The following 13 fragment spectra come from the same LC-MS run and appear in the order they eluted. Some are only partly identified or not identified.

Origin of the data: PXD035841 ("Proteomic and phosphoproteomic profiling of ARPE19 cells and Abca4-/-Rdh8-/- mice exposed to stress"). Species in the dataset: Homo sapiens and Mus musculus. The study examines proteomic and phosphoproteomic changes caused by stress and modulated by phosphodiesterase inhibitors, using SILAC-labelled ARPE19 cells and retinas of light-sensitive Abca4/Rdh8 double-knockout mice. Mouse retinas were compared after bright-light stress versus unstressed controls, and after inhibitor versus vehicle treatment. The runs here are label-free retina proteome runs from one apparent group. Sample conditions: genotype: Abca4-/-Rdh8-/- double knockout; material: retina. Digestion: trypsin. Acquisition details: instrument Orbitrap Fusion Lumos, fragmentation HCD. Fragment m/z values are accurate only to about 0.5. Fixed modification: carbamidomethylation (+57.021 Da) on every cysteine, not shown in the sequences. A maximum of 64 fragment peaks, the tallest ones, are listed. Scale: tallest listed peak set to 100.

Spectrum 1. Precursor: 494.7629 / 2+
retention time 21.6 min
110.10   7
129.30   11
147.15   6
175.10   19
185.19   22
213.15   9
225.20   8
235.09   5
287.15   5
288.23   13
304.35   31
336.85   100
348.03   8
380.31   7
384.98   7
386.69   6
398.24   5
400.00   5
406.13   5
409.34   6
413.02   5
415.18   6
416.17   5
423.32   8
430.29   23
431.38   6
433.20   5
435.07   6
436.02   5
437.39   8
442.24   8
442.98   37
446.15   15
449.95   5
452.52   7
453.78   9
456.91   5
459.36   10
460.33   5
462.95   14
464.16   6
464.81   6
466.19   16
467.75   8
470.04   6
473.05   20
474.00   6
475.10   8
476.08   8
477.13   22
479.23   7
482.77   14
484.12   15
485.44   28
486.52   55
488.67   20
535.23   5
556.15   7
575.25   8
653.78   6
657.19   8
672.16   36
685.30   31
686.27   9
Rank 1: RVQTAEER - fairly confident
PTMs: none
Calculated monoisotopic mass: 987.5098 Da
Intensity explained: 17%
Observed mass: 987.511 Da
Assigned peaks: 129.30 is a1 | 175.10 is y1 | 287.15 is y2-NH3 | 304.35 is y2 | 415.18 is y3-H2O | 433.20 is y3 | 485.44 is b4 | 685.30 is b6 | 686.27 is b6+i

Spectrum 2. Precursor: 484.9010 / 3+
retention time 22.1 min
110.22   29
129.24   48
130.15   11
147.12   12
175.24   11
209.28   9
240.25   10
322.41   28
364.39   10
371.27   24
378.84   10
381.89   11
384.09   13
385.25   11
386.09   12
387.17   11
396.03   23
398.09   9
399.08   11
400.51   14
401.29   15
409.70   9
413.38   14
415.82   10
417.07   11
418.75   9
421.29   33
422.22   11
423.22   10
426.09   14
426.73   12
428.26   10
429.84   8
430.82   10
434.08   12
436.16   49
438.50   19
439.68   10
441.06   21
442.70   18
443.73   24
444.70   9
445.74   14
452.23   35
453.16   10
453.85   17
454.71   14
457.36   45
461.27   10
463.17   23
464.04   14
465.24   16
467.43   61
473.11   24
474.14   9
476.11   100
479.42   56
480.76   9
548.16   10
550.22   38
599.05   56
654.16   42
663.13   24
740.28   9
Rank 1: KQHVCHIEGCGK - confident
PTMs: only the fixed ones
Calculated monoisotopic mass: 1451.6762 Da
Intensity explained: 28%
Observed mass: 1451.681 Da
Assigned peaks: 110.22 is immonium H | 129.24 is b2(2+) or y1-H2O | 147.12 is y1 | 396.03 is b6(2+) | 421.29 is y4 | 422.22 is y4+i | 452.23 is b7(2+) | 480.76 is y8(2+) | 550.22 is y5 | 599.05 is y10(2+) | 654.16 is b11(2+) | 663.13 is y11(2+) or y6

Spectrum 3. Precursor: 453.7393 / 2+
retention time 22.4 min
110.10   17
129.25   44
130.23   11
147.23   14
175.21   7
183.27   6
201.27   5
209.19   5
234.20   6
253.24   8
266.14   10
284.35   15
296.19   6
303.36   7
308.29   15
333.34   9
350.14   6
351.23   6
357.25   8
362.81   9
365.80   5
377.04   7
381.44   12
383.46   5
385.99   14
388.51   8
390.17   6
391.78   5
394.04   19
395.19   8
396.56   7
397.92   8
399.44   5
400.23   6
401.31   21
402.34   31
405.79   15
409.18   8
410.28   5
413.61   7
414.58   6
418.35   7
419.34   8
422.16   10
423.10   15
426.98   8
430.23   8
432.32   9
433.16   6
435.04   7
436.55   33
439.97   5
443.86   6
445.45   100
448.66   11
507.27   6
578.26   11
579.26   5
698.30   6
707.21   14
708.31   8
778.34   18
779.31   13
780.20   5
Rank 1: KAEALCSK - confident
PTMs: only the fixed ones
Calculated monoisotopic mass: 905.4641 Da
Intensity explained: 21%
Observed mass: 905.464 Da
Assigned peaks: 129.25 is y1-H2O | 147.23 is y1 | 234.20 is y2 | 377.04 is y3-NH3 | 394.04 is y3 | 400.23 is b4 | 507.27 is y4 | 578.26 is y5 | 579.26 is y5+i | 707.21 is y6 | 708.31 is y6+i | 778.34 is y7

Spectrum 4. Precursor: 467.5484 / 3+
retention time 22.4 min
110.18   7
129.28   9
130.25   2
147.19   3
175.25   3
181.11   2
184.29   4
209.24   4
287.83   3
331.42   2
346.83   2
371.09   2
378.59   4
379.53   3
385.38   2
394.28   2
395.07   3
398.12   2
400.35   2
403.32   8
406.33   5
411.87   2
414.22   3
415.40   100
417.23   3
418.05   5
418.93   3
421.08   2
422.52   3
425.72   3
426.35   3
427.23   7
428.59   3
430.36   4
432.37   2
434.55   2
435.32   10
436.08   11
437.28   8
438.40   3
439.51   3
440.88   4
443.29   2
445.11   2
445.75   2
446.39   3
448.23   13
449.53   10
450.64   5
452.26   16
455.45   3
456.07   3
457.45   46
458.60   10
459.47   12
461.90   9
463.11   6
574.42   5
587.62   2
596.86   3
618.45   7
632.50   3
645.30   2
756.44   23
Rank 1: HASSENNSHYVR - fairly confident
PTMs: none
Calculated monoisotopic mass: 1399.6229 Da
Intensity explained: 5%
Observed mass: 1399.623 Da
Assigned peaks: 175.25 is y1 | 181.11 is a2 | 209.24 is b2 | 461.90 is precursor-H2O(3+) | 574.42 is y4

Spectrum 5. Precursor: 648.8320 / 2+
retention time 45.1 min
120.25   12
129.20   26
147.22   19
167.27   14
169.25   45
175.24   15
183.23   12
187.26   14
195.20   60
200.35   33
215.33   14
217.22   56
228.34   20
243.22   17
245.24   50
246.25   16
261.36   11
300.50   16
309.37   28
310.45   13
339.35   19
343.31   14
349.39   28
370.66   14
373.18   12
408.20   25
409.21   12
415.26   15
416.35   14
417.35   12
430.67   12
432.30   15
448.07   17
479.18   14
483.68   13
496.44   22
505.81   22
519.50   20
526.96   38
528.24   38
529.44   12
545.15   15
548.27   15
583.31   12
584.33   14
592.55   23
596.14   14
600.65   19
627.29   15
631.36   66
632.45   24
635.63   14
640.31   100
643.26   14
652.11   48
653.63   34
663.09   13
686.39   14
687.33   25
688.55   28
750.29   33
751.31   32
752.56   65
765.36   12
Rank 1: GHNVALWAVSDK - leaning
Observed mass: 1295.649 Da
Assigned peaks: 129.20 is y1-H2O | 147.22 is y1 | 167.27 is a2 | 195.20 is b2 | 309.37 is b3 | 349.39 is y3 | 408.20 is b4 | 519.50 is y5 | 592.55 is b6 | 640.31 is precursor-H2O(2+)

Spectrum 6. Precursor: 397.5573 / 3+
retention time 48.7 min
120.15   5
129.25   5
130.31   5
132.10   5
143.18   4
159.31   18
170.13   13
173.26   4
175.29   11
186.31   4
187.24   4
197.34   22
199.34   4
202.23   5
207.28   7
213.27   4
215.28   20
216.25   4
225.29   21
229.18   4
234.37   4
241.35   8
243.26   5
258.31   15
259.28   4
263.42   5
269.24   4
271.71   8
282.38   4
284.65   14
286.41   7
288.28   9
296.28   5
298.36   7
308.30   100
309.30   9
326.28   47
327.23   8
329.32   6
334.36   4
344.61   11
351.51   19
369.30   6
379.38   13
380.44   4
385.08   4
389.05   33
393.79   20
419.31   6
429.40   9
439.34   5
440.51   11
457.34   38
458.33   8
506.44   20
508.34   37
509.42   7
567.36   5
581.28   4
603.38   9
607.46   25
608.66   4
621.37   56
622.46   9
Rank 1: KTNIIDSMLR - confident
PTMs: none
Calculated monoisotopic mass: 1189.6489 Da
Intensity explained: 27%
Observed mass: 1189.650 Da
Assigned peaks: 175.29 is y1 | 202.23 is a2 | 288.28 is y2 | 326.28 is b3-H2O | 419.31 is y3 | 429.40 is a4 | 457.34 is b4 | 458.33 is b4+i | 506.44 is y4 | 621.37 is y5 | 622.46 is y5+i

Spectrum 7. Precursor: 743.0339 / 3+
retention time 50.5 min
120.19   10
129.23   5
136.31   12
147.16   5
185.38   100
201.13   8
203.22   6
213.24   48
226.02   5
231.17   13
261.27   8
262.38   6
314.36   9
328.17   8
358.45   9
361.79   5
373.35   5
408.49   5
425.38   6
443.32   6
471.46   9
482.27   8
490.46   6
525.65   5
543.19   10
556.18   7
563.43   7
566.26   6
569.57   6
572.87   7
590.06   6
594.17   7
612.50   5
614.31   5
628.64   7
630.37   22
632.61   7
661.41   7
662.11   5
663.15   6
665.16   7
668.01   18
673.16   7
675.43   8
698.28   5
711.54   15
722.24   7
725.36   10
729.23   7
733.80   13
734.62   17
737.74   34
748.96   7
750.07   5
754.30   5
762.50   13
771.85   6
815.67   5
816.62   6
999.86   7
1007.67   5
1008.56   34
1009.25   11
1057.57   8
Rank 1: IVDLNNHPPTFYGESGPQNK - confident
PTMs: none
Calculated monoisotopic mass: 2226.0705 Da
Intensity explained: 39%
Observed mass: 2226.080 Da
Assigned peaks: 120.19 is immonium F | 129.23 is y1-H2O | 136.31 is immonium Y | 147.16 is y1 | 185.38 is a2 | 213.24 is b2 | 261.27 is y2 | 328.17 is b3 | 543.19 is y5 | 614.31 is y11(2+) | 630.37 is y6 | 663.15 is y12(2+) | 711.54 is y13(2+) | 816.62 is y8 | 1057.57 is y19(2+)

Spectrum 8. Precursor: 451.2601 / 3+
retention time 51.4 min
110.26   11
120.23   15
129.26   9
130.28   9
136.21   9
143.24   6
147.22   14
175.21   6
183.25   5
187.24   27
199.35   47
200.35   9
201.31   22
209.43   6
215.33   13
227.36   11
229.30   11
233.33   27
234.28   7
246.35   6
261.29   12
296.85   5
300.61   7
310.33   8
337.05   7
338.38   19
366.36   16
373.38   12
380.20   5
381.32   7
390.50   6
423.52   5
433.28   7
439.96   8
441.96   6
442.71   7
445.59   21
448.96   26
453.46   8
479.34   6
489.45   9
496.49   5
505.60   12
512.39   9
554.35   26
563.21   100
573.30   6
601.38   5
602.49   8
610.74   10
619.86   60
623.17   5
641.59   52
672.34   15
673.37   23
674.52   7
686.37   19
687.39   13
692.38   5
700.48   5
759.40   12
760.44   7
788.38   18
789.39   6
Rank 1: LLM(+15.99)TFGADLKVK - confident
PTMs: oxidation on M3
Calculated monoisotopic mass: 1350.7581 Da
Intensity explained: 35%
Observed mass: 1350.758 Da
Assigned peaks: 120.23 is immonium F | 147.22 is y1 | 199.35 is a2 | 227.36 is b2 | 246.35 is y2 | 433.28 is b8(2+) | 445.59 is precursor-H2O(3+) | 563.21 is y10(2+) | 602.49 is y5 | 619.86 is y11(2+) | 673.37 is y6 | 674.52 is y6+i

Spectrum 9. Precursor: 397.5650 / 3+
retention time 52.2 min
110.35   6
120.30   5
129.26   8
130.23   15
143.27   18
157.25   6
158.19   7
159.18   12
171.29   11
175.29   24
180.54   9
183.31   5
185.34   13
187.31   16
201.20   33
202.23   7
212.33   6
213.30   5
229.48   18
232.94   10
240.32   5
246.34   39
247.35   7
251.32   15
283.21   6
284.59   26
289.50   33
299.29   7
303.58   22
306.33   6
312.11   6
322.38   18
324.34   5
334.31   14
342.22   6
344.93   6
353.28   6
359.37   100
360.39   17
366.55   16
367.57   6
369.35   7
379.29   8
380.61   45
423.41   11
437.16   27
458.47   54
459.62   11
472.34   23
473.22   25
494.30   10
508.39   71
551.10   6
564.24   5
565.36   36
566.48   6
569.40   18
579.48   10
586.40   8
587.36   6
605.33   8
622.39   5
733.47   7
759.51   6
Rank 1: IHAPWQVLAR - confident
PTMs: none
Calculated monoisotopic mass: 1189.6720 Da
Intensity explained: 34%
Observed mass: 1189.673 Da
Assigned peaks: 110.35 is immonium H | 157.25 is y1-H2O | 159.18 is immonium W | 175.29 is y1 | 180.54 is y3(2+) | 246.34 is y2 | 251.32 is b2 | 303.58 is b5(2+) | 322.38 is b3 | 359.37 is y3 | 360.39 is y3+i | 458.47 is y4 | 459.62 is y4+i | 605.33 is b5 | 733.47 is b6

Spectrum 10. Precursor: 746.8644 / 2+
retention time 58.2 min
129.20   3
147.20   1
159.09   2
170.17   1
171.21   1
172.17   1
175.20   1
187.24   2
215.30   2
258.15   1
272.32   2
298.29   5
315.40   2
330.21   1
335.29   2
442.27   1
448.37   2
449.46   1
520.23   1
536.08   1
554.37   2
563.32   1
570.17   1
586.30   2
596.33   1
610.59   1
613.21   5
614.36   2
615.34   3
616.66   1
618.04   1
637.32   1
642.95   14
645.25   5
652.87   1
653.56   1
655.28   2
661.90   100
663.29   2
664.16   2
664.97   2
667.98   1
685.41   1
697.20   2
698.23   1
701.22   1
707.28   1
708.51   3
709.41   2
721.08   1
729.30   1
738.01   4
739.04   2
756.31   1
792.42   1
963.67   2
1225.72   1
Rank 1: LTDEELQTDLGMK - fairly confident
PTMs: none
Calculated monoisotopic mass: 1491.7127 Da
Intensity explained: 5%
Observed mass: 1491.714 Da
Assigned peaks: 129.20 is y1-H2O | 215.30 is b2 | 448.37 is y4 | 738.01 is precursor-H2O(2+)

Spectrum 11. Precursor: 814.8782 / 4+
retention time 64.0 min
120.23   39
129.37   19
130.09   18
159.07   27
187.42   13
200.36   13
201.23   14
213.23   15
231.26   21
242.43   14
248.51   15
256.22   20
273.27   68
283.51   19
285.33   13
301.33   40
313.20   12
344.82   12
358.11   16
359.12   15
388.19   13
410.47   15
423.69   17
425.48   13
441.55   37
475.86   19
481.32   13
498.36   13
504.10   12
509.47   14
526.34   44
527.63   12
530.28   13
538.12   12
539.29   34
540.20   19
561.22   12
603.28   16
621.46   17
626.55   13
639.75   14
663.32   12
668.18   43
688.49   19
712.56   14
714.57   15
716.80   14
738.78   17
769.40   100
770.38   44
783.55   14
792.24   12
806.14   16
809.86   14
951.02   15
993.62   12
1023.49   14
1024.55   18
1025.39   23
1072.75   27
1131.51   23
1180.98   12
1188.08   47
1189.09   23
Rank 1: KIANVPNTEEDEHFCDFVDNLTEYQTK - fairly confident
PTMs: only the fixed ones
Calculated monoisotopic mass: 3255.4666 Da
Intensity explained: 33%
Observed mass: 3255.484 Da
Assigned peaks: 120.23 is immonium F | 130.09 is y1-NH3 | 285.33 is a3 | 313.20 is b3 | 358.11 is y3-H2O | 526.34 is b5 | 539.29 is y4 | 639.75 is y15(3+) | 668.18 is y5 | 769.40 is y6 | 770.38 is y6+i | 1023.49 is y16(2+) | 1188.08 is b20(2+)

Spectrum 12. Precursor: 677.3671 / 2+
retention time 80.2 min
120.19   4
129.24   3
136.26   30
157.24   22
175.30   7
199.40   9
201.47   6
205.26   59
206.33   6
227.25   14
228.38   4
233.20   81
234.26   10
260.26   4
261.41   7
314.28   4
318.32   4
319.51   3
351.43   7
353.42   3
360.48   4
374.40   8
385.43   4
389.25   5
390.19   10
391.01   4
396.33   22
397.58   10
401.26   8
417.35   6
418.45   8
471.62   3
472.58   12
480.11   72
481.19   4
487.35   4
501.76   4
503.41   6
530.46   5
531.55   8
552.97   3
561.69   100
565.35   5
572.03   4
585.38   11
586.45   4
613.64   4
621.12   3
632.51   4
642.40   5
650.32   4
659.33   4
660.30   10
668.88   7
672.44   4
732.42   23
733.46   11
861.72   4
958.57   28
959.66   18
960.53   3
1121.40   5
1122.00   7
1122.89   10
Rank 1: TMYPEFLALLR - confident
PTMs: none
Calculated monoisotopic mass: 1352.7162 Da
Intensity explained: 67%
Observed mass: 1352.720 Da
Assigned peaks: 120.19 is immonium F | 136.26 is immonium Y | 157.24 is y1-H2O | 175.30 is y1 | 205.26 is a2 | 233.20 is b2 | 396.33 is b3 | 401.26 is y3 | 472.58 is y4 | 480.11 is y8(2+) | 561.69 is y9(2+) | 585.38 is y5 | 586.45 is y5+i | 732.42 is y6 | 733.46 is y6+i | 861.72 is y7 | 958.57 is y8 | 959.66 is y8+i

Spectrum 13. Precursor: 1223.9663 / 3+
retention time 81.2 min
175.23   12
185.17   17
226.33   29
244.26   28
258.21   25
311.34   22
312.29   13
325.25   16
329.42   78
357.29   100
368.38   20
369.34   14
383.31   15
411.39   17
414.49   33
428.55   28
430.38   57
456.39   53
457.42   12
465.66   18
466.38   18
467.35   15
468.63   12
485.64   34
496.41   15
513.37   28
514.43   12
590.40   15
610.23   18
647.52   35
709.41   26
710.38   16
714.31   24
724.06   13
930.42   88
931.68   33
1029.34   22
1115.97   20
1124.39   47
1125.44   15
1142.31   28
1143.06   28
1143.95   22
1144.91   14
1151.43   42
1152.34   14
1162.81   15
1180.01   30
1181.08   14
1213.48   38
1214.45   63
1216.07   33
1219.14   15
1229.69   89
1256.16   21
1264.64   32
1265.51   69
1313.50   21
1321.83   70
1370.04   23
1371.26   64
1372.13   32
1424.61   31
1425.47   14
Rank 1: VSGLVGPVNPAACRPAELLAQEAGVALVPWGCPGTR - confident
PTMs: only the fixed ones
Calculated monoisotopic mass: 3668.8919 Da
Intensity explained: 40%
Observed mass: 3668.877 Da
Assigned peaks: 175.23 is y1 | 226.33 is b3-H2O | 244.26 is b3 | 258.21 is y2-H2O | 357.29 is b4 | 430.38 is y4 | 456.39 is b5 | 457.42 is b5+i | 513.37 is b6 | 514.43 is b6+i | 590.40 is y5 | 647.52 is y6 | 709.41 is b8 | 710.38 is b8+i | 930.42 is y8 | 1115.97 is b22(2+) | 1142.31 is b23-H2O(2+) | 1151.43 is b23(2+) | 1180.01 is b24(2+) | 1213.48 is y11 | 1264.64 is b26(2+) | 1370.04 is y13 | 1424.61 is y27(2+)